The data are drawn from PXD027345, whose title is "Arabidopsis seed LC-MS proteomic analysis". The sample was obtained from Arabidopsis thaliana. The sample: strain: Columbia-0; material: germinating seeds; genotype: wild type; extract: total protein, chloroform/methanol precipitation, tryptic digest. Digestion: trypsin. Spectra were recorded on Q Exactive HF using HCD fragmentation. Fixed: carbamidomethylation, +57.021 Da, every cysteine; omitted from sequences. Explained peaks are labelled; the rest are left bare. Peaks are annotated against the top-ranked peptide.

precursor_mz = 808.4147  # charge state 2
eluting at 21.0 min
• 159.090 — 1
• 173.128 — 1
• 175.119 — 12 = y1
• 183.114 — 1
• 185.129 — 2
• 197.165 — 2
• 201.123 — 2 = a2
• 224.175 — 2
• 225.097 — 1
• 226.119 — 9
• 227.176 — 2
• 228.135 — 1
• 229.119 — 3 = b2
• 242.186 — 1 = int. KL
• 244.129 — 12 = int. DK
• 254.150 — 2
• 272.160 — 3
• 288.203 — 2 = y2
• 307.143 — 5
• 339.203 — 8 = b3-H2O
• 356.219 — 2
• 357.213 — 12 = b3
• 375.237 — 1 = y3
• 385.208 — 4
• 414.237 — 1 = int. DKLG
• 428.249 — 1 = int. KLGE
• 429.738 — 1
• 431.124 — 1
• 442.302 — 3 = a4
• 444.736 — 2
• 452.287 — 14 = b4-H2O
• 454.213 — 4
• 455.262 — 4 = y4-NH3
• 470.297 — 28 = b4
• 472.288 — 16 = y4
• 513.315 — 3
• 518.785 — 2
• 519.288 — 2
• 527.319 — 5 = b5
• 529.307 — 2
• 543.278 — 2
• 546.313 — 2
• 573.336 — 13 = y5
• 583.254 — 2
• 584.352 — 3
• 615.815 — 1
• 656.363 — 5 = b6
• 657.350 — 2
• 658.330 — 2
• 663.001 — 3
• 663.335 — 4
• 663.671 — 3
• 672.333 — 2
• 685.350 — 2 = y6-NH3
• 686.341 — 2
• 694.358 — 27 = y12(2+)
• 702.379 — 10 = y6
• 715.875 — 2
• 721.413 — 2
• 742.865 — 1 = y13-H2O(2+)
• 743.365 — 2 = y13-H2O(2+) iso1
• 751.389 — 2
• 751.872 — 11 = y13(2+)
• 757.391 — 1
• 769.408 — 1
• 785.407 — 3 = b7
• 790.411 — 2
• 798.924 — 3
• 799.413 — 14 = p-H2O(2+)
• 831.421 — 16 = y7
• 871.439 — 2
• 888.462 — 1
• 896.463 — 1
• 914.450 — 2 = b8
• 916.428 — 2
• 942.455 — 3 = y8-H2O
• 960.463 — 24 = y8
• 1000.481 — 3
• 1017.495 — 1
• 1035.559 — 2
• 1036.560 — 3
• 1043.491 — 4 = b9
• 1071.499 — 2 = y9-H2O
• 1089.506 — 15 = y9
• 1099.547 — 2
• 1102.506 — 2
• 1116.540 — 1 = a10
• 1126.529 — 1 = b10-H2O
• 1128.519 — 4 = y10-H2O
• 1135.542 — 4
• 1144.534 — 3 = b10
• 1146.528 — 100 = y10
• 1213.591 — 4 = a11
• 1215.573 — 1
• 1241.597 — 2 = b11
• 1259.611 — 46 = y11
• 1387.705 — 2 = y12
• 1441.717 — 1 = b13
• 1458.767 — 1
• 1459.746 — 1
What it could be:
1. LDKLGEEEETPSIR, probability 99%
Modified residues: none
Theoretical neutral mass: 1614.8101 Da
Mass error: +2.9 ppm
Explained intensity: 78%
Order not shown by the fragments: none